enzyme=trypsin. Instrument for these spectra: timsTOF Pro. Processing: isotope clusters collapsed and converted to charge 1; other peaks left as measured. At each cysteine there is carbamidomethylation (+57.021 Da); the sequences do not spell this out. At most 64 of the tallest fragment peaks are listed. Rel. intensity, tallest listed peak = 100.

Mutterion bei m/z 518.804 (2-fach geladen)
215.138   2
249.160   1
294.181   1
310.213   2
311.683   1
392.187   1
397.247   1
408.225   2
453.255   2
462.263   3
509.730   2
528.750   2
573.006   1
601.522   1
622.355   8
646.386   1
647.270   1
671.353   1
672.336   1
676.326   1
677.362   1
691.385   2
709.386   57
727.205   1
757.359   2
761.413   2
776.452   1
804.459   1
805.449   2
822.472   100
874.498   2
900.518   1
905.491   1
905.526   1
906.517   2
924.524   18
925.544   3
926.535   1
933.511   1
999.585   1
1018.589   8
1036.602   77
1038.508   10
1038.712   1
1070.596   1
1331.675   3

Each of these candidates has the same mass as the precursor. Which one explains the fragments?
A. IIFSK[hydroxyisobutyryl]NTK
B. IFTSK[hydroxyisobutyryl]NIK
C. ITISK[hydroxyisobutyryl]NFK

It's C: ITISK[hydroxyisobutyryl]NFK. The number of matched b and y ions is 1 for A, 2 for B and 8 for C.

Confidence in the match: 0.90
Fragment assignments: y(2) at 294.181, y(3) at 408.225, y(4) at 622.355, y(4)++ at 311.683, y(5) at 709.386, y(6) at 822.472, y(7)++ at 462.263, b(2) at 215.138, y(6)-H2O at 804.459, y(6)-NH3 at 805.449, y(7)-H2O++ at 453.255, b(3)-H2O at 310.213, b(4)-H2O at 397.247, p at 1036.602